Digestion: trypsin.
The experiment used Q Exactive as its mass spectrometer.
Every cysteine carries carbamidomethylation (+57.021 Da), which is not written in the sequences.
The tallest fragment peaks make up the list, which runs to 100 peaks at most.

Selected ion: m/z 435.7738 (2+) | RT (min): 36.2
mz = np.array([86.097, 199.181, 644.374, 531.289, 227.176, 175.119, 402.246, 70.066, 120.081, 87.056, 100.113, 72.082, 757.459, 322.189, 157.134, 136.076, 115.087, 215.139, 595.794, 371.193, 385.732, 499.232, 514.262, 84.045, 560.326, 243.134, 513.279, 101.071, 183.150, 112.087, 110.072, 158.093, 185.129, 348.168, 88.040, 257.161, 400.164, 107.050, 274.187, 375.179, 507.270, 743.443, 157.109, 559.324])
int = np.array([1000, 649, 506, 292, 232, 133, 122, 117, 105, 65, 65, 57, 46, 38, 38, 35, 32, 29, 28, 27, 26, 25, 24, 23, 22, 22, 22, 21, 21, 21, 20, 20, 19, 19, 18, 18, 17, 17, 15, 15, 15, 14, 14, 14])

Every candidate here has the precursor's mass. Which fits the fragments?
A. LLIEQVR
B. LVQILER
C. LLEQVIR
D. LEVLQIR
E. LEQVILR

It is A, LLIEQVR. Matched b and y ions per candidate: 7 for A, 2 for B, 4 for C, 3 for D and 4 for E.

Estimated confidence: confident
Annotation: immonium V 72.082, immonium E-H2O 84.045, immonium L/I 86.097, immonium Q 101.071, immonium R-NH3 112.087, y_1-H2O 157.109, y_1-NH3 158.093, y_1 175.119, a_2 199.181, int(IE-CO) 215.139, b_2 227.176, int(IE) 243.134, y_2-NH3 257.161, y_2 274.187, int(IEQ) 371.193, y_3 402.246, y_4-H2O 513.279, y_4-NH3 514.262, y_4 531.289, y_5 644.374, y_6 757.459